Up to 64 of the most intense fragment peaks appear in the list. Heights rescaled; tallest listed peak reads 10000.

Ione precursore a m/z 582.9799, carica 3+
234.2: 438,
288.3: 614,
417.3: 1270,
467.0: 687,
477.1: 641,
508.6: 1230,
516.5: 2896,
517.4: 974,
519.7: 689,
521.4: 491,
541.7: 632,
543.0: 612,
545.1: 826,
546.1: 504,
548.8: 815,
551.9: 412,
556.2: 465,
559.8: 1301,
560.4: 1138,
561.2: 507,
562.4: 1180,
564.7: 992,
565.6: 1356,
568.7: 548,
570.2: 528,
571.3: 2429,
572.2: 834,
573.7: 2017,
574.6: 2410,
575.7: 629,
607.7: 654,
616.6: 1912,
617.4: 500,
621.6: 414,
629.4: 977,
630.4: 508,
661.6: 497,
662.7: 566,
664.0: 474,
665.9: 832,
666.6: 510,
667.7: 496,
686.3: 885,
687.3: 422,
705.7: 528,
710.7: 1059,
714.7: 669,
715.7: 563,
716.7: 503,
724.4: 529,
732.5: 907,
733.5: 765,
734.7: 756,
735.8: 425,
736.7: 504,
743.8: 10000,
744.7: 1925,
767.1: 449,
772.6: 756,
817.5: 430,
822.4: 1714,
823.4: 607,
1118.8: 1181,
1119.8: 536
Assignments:
y2: 288.3
y3: 417.3
y4: 516.5
y5: 629.4
y8(2+): 508.6
y10(2+): 621.6
y11(2+): 686.3
y12(2+): 743.8
y13(3+): 545.1
b6: 732.5
b9: 1118.8
b9(2+): 559.8
b10(2+): 616.6
b11(2+): 665.9
a2: 234.2
y4 M+1: 517.4
y5 M+1: 630.4
b9 M+1: 1119.8
Peptide call: NFDELLKEEIVELR [confident, 99%]
PTMs: none; Calculated mass: 1745.9200 Da; Intensity explained: 43%; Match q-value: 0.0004; Precursor neutral mass: 1745.918 Da; Residues whose order the peaks leave open: K7-E9, L13-R14

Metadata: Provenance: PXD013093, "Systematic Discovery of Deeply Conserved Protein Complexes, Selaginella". Sample origin: Selaginella moellendorffii. Sample conditions: run type: fraction series; material: green tissue; extract: native protein extract, size exclusion chromatography; fraction: SEC fraction 23. Protein digestion was performed with trypsin. Spectrometer: Orbitrap Fusion Lumos. MS2 resolution: low (0.5 m/z tolerance).